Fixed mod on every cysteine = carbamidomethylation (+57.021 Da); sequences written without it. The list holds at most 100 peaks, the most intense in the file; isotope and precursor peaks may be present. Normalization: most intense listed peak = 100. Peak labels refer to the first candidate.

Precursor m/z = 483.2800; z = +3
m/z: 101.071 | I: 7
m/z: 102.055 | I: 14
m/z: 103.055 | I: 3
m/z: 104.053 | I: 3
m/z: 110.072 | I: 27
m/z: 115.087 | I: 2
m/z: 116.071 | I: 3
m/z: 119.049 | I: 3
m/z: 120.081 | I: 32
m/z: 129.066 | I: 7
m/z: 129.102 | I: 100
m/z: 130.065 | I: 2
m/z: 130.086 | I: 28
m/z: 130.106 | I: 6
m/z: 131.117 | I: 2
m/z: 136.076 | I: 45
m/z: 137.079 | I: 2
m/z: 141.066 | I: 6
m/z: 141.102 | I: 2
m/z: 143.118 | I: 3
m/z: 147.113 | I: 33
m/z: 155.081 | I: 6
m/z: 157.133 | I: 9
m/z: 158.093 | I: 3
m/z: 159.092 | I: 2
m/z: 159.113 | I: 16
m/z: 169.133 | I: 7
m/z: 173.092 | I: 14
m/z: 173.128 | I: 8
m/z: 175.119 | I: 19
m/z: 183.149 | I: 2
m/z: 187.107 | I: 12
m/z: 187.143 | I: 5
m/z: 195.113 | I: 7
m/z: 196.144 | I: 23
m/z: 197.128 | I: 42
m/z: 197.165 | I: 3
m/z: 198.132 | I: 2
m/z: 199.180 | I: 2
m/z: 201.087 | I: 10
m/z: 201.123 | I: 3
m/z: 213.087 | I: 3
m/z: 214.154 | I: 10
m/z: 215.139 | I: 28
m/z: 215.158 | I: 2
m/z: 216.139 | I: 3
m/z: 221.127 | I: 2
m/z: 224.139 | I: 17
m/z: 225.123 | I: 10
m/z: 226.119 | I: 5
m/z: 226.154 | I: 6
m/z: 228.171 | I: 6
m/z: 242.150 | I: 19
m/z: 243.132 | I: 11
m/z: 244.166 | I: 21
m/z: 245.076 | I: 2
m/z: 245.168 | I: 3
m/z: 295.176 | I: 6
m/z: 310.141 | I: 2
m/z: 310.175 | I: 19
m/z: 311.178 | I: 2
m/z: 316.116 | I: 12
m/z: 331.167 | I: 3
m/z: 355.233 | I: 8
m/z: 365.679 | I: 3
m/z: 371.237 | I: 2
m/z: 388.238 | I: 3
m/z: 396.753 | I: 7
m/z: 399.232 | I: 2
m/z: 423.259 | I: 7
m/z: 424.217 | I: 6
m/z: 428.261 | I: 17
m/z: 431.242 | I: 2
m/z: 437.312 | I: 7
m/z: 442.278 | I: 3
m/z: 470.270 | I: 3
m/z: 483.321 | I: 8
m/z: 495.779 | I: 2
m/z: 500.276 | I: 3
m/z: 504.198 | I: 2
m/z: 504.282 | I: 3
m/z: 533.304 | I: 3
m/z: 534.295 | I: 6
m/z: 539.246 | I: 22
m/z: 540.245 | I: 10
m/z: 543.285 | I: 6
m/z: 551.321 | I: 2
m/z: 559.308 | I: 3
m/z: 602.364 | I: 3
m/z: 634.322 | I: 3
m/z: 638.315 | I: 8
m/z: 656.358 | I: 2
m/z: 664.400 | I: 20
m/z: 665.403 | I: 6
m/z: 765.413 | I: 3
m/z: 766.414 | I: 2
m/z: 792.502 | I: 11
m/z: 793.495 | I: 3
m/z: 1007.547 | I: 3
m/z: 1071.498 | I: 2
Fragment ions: 147.11 y1 +K, 310.18 y2 +Y, 423.26 y3 +L, 551.32 y4 +Q, 664.40 y5 +L, 792.50 y6 +K, 396.75 y6++, 242.15 b2 +QL, 129.10 y1-H2O, 130.09 y1-NH3, 533.30 y4-H2O, 534.30 y4-NH3, 388.24 y6-NH3++, 559.31 y9-H2O++, 224.14 b2-H2O, 225.12 b2-NH3, 295.18 b3-H2O, 424.22 b4-H2O, 539.25 b5-H2O, 638.32 b6-H2O, 1007.55 b9-H2O, 504.28 b9-H2O++, 101.07 a1, 214.15 a2, 316.12 int AED, 355.23 int LQL, 102.06 imm E, 136.08 imm Y, 130.11 y1-H2O isotope, 137.08 imm Y isotope, 215.16 a2 isotope, 311.18 y2 isotope, 540.25 b5-H2O isotope, 665.40 y5 isotope
Call: QLAEDVKLQLYK
Certainty: 90%
Runners-up: nothing close
Formula: C66H110N16O20
Calculated mass: 1446.8082 Da
Precursor mass error: +6.9 ppm
Bonds covered: 7 of 11
Protein match: Nuclear factor NF-kappa-B p105 subunit (NFKB1, P19838)
Neutral mass: 1446.818 Da
Residues the ladder does not order: Q1-L2, A3-V6

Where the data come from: Taxon: Homo sapiens. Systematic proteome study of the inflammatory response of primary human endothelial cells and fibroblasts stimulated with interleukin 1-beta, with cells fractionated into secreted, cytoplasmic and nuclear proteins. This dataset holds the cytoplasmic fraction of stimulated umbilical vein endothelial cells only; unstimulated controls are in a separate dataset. Peptides were produced with trypsin as the protease. The peptide ions were fragmented by HCD.